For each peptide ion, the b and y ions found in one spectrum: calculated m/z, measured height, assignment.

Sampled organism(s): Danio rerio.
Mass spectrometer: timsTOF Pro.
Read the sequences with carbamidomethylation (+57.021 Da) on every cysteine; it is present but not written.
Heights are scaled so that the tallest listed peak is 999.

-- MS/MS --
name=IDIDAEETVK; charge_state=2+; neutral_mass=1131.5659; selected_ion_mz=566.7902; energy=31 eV
# peak_mz Int. Ion
229.118 358 b2
246.181 358 y2
342.202 75 b3
347.229 733 y3
457.229 458 b4
476.271 450 y4
528.266 266 b5
605.314 966 y5
657.309 166 b6
676.351 591 y6
786.352 283 b7
791.378 999 y7
904.462 591 y8
1019.489 583 y9

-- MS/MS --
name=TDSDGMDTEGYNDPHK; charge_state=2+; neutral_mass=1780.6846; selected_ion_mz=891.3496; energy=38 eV
# peak_mz Int. Ion
217.082 613 b2
284.172 488 y2
381.224 965 y3
419.141 601 b4
476.162 375 b5
496.251 454 y4
607.203 613 b6
610.294 363 y5
722.230 420 b7
773.358 999 y6
823.277 295 b8
830.379 613 y7
952.320 386 b9
959.422 511 y8
1009.341 272 b10
1060.469 125 y9
1172.405 500 b11
1175.496 397 y10
1306.537 363 y11
1363.558 136 y12

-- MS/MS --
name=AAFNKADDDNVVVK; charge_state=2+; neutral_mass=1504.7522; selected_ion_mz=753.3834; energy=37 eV
# peak_mz Int. Ion
246.181 660 y2
345.250 482 y3
404.193 357 b4
444.318 910 y4
532.288 999 b5
603.325 571 b6
673.388 820 y6
788.415 553 y7
833.379 214 b8
903.442 749 y8
948.406 410 b9
974.479 624 y9
1216.617 178 y11
1260.585 161 b12

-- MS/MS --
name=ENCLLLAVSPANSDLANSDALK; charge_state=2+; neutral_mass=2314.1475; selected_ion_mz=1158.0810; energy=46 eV
# peak_mz Int. Ion
331.234 297 y3
404.123 999 b3
446.261 486 y4
517.208 878 b4
533.293 500 y5
630.292 621 b5
647.336 567 y6
718.373 149 y7
743.376 756 b6
814.413 122 b7
831.457 122 y8
913.481 122 b8
1000.513 122 b9
1315.649 122 y13
1402.681 459 y14

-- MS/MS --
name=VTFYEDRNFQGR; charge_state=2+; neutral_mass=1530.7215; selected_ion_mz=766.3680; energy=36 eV
# peak_mz Int. Ion
348.192 430 b3
360.199 492 y3
507.267 999 y4
511.255 307 b4
621.310 538 y5
640.298 338 b5
755.325 154 b6
777.411 154 y6
892.438 138 y7
911.426 369 b7
1025.469 277 b8
1172.537 369 b9
1300.596 830 b10
1331.613 369 y10
1357.617 307 b11

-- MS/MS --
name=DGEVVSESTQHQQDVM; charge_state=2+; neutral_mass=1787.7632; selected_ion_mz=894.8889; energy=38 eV
# peak_mz Int. Ion
249.127 390 y2
302.098 586 b3
364.154 188 y3
401.167 999 b4
492.212 220 y4
500.235 390 b5
587.267 632 b6
620.271 133 y5
716.310 206 b7
757.330 101 y6
803.342 174 b8
885.388 211 y7
904.389 160 b9
986.436 137 y8
1073.468 87 y9
1169.507 41 b11
1202.511 128 y10
1289.543 50 y11
1297.566 87 b12
1388.611 55 y12
1425.624 220 b13

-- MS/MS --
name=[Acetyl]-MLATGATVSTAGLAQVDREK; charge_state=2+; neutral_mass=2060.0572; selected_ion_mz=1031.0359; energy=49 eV
# peak_mz Int. Ion
276.155 305 y2
287.142 320 b2
358.180 480 b3
432.257 968 y3
459.227 999 b4
516.249 313 b5
547.283 465 y4
587.286 366 b6
646.352 244 y5
688.333 496 b7
774.410 587 y6
787.402 336 b8
845.448 305 y7
874.434 76 b9
958.532 69 y8
1015.553 206 y9
1046.519 206 b11
1086.590 366 y10
1103.540 198 b12
1187.638 488 y11
1216.624 328 b13
1274.670 297 y12
1373.738 92 y13
1474.786 160 y14
1545.823 153 y15
1602.845 328 y16

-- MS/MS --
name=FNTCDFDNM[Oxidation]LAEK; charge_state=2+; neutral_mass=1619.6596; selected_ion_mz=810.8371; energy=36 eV
# peak_mz Int. Ion
262.119 999 b2
276.155 265 y2
347.193 726 y3
363.166 651 b3
460.277 197 y4
523.197 620 b4
607.312 159 y5
638.224 363 b5
721.355 356 y6
785.292 68 b6
836.382 98 y7
900.319 76 b7
983.450 666 y8
1098.477 310 y9
1258.508 166 y10
1359.556 136 y11

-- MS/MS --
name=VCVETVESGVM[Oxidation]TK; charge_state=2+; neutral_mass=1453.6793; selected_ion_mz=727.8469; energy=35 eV
# peak_mz Int. Ion
248.160 418 y2
260.106 905 b2
359.175 427 b3
395.196 376 y3
488.217 811 b4
494.264 239 y4
551.286 999 y5
589.265 290 b5
638.318 606 y6
688.333 77 b6
767.360 538 y7
817.376 205 b7
866.429 213 y8
904.408 213 b8
967.477 230 y9
1096.519 546 y10
1195.588 179 y11